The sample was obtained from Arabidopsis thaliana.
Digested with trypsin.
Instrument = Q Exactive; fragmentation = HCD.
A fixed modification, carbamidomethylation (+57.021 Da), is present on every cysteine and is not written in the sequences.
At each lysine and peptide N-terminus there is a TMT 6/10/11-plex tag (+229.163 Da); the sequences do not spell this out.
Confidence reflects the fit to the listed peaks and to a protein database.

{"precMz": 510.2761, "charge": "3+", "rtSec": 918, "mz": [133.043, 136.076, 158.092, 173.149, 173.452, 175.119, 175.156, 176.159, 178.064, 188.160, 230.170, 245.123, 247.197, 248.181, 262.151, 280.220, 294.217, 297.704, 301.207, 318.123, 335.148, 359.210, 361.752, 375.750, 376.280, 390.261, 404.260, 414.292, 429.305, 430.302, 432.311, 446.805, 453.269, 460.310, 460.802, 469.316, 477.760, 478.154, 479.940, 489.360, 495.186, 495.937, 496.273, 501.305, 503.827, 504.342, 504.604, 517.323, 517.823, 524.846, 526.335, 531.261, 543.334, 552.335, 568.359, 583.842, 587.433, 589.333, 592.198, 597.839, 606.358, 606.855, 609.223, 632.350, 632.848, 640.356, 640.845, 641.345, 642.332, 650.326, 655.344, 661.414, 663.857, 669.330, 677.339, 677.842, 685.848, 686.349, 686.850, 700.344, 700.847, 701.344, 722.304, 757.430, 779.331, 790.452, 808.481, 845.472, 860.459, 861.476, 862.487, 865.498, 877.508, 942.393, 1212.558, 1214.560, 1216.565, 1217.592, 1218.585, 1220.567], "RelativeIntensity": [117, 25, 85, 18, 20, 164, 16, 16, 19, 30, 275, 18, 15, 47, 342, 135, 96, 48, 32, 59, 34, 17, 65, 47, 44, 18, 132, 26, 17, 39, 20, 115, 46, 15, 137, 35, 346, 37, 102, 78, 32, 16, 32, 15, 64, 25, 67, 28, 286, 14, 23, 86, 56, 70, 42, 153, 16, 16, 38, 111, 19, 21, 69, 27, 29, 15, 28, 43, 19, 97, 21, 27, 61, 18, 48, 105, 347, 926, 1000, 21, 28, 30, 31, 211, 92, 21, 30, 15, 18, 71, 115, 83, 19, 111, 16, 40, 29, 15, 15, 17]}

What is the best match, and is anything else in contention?
* KYGLNCCR | 99%

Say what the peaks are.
[(133.043, "imm(C(cam))"), (136.076, "imm(Y)"), (158.092, "y1-NH3"), (175.119, "y1"), (230.170, "cleaved tag"), (294.217, "b1++"), (318.123, "y2-NH3"), (335.148, "y2"), (375.750, "b2++"), (404.260, "b3++"), (460.802, "b4++"), (478.154, "y3-NH3"), (504.604, "p-NH3+++"), (517.823, "b5++"), (587.433, "b1"), (592.198, "y4-NH3"), (597.839, "b6++"), (609.223, "y4"), (722.304, "y5"), (779.331, "y6"), (942.393, "y7")]

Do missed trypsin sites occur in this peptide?
1 skipped, after K1.

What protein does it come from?
Small ribosomal subunit protein uS14z/uS14y/uS14x (RPS29A, Q680P8), residues 33 to 40 (not unique: other genes encoding it, 4).

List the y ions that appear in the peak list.
y1, y2, y4, y5, y6 and y7.